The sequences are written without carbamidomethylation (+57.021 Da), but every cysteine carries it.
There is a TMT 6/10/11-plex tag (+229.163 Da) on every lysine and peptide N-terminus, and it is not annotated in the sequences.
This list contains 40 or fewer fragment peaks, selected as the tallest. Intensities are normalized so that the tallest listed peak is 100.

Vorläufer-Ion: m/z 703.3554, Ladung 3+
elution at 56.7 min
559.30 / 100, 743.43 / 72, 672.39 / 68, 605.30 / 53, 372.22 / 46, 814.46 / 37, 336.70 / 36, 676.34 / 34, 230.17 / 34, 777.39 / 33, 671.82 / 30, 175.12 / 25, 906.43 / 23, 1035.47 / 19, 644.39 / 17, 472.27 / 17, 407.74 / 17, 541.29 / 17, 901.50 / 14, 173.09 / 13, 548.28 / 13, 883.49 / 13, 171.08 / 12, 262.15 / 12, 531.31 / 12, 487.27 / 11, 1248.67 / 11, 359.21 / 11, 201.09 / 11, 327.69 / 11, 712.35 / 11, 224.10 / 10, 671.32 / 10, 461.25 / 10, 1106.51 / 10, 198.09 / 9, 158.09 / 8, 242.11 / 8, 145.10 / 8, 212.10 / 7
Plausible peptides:
1. AGNSLAASTAEETAGSAQSR (confident)
PTMs: only the fixed ones; Share of listed intensity explained: 74%; Protein's organism: Mus musculus
Annotated peaks: 559.30 -> b4 | 743.43 -> b6 | 672.39 -> b5 | 605.30 -> y6 | 814.46 -> b7 | 676.34 -> y7 | 230.17 -> cleaved tag | 777.39 -> y8 | 175.12 -> y1 | 906.43 -> y9 | 1035.47 -> y10 | 644.39 -> a5 | 472.27 -> b3 | 541.29 -> b4-H2O | 901.50 -> b8 | 173.09 -> internal TA | 548.28 -> y5 | 883.49 -> b8-H2O | 262.15 -> y2 | 531.31 -> a4 | 201.09 -> internal AE | 461.25 -> y4 | 1106.51 -> y11 | 158.09 -> y1-NH3 | 145.10 -> internal TA-CO

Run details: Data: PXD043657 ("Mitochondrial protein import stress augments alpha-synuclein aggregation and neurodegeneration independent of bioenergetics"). This one is from Mus musculus. Sample details: material: spinal cord, Triton X-100 insoluble fraction; extract: 0.5% Triton X-100 insoluble fraction. Digestion: trypsin. Spectrometer: Orbitrap Fusion Lumos.